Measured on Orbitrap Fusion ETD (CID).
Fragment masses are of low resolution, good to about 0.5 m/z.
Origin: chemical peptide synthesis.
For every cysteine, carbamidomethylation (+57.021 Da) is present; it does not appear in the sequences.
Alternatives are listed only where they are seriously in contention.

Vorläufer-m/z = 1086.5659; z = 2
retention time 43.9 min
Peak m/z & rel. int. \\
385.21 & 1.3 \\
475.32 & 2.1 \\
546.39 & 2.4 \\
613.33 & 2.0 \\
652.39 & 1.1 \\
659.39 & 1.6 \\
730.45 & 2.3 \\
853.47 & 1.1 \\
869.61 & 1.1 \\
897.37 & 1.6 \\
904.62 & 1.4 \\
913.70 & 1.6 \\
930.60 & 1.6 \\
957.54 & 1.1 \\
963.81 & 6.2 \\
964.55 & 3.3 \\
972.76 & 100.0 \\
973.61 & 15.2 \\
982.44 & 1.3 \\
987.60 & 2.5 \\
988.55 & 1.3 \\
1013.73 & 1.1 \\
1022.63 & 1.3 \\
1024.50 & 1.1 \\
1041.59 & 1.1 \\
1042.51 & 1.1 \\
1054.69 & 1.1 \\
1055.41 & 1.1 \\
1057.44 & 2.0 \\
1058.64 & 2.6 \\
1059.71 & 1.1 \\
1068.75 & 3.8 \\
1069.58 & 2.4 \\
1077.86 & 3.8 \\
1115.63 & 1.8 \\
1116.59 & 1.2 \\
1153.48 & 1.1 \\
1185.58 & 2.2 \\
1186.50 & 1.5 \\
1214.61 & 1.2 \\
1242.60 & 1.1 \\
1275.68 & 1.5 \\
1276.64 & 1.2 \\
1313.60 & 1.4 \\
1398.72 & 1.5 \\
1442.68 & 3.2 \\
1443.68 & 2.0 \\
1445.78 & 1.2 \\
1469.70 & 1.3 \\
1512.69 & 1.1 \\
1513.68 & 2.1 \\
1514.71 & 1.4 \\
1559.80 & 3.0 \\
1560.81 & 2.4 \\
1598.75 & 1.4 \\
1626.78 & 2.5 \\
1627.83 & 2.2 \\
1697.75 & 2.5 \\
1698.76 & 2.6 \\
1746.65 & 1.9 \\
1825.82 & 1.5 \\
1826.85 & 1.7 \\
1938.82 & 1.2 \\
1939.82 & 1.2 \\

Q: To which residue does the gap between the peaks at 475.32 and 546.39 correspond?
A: Delta = 71.07; match: alanine (A) (residue mass 71.04).

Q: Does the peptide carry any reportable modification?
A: No modifications to list.

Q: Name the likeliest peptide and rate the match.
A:
  LDLRDNGLCGAGAEALAGALSK 0.90

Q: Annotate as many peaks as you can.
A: y5 at 475.32 | y6 at 546.39 | y7 at 659.39 | y8 at 730.45 | y11 at 987.60 | y12 at 1058.64 | y17 at 1559.80 | y20 2+ at 972.76 | b11 at 1185.58 | b12 at 1242.60 | b13 at 1313.60 | b14 at 1442.68 | b15 at 1513.68 | b16 at 1626.78 | b17 at 1697.75 | y11 isotope at 988.55 | y12 isotope at 1059.71 | b11 isotope at 1186.50 | b14 isotope at 1443.68 | b15 isotope at 1514.71 | y17 isotope at 1560.81 | b16 isotope at 1627.83 | b17 isotope at 1698.76

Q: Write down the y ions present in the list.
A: y5, y6, y7, y8, y11, y12, y17 and y20.

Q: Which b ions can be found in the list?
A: b11, b12, b13, b14, b15, b16 and b17.